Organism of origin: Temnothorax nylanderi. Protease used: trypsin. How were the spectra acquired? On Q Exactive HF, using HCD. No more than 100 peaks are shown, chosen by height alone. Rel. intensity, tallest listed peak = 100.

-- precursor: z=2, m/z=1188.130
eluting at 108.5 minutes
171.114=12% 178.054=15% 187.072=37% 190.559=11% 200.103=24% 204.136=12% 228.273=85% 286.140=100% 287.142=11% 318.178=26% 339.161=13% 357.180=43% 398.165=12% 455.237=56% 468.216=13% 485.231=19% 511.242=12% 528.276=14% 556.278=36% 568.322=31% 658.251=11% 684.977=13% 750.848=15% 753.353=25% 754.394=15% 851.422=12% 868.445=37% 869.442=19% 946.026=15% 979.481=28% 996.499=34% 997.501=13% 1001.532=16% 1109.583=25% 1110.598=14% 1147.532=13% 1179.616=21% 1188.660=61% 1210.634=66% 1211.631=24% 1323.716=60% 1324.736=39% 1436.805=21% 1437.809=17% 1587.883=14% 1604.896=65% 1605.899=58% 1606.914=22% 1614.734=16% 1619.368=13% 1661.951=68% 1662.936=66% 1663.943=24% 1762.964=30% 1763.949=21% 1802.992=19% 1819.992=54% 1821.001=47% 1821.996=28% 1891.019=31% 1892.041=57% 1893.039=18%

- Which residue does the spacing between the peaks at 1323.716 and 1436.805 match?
  Difference 113.089, in line with leucine or isoleucine (L/I) (residue mass 113.084).

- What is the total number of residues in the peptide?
  The peptide is 23 residues long.

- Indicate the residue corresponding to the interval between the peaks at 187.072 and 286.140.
  With a residue mass of 99.068, valine (V) matches the gap of 99.068.

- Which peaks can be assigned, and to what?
  y2 +GK	204.136
y3 +N	318.178
y4 +H	455.237
y5 +L	568.322
y6 +W	754.394
y7 +N	868.445
y8 +Q	996.499
y9 +I	1109.583
y10 +T	1210.634
y11 +L	1323.716
y12 +L	1436.805
y14 +PA	1604.896
y16 +TG	1762.964
y17 +G	1819.992
y18 +A	1891.019
y18^2	946.026
b2 +DA	187.072
b3 +V	286.140
b4 +A	357.180
b5 +Q	485.231
b6 +A	556.278
y7-NH3	851.422
y8-NH3	979.481
y14-NH3	1587.883
y19-NH3^2	1001.532
b4-H2O	339.161
b5-NH3	468.216
b9-H2O	753.353
a6	528.276
precursor-NH3^2	1179.616
internal AV	171.114
internal AQ	200.103
b3 iso1	287.142
y7 iso1	869.442
y8 iso1	997.501
y10 iso1	1211.631
y12 iso1	1437.809
y14 iso1	1605.899
y14 iso2	1606.914
y17 iso1	1821.001
y17 iso2	1821.996

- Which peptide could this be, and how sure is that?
  1. DAVAQAGTGPALLTIQNWLHNGK, very strong

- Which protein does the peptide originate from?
  Vitellogenin-3-like (LOC112462905, A0A6J1QVR6, Temnothorax curvispinosus), residues 225 to 247; the same sequence is also encoded elsewhere (other genes: 1).